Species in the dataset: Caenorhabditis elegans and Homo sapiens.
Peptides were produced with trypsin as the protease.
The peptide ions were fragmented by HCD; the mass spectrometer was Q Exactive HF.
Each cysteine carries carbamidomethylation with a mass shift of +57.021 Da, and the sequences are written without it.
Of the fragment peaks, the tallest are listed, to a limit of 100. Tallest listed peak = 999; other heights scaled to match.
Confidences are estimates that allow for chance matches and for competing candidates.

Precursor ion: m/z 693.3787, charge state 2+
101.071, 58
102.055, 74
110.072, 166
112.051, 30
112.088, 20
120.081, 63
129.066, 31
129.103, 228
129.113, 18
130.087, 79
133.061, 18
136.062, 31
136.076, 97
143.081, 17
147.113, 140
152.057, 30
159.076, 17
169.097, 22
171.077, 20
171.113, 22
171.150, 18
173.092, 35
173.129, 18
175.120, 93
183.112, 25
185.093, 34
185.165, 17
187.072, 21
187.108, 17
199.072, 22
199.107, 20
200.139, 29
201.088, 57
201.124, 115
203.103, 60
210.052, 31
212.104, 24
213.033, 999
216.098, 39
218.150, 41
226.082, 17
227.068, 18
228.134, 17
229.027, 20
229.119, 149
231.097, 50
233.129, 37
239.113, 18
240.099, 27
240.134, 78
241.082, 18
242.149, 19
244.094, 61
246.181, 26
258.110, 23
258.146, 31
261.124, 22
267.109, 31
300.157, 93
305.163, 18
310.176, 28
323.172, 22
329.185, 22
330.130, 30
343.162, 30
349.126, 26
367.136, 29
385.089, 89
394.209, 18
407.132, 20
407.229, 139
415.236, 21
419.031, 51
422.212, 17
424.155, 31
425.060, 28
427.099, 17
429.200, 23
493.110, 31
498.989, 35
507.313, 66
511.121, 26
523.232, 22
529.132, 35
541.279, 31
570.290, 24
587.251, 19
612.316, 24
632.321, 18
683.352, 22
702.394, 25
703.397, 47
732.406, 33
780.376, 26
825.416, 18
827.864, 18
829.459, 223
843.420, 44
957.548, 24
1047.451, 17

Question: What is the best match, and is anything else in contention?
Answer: VEAEKPPQAFAAK
Probability correct: 0.99

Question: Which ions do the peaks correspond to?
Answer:
imm(Q)	101.07
imm(E)	102.06
imm(F)	120.08
y1-H2O+	129.10
y1-NH3+	130.09
y1+	147.11
y2-H2O+	200.14
a2+	201.12
y2+	218.15
b2+	229.12
b3+	300.16
y8++	415.24
b4+	429.20
y7+	732.41
y8+	829.46
y9+	957.55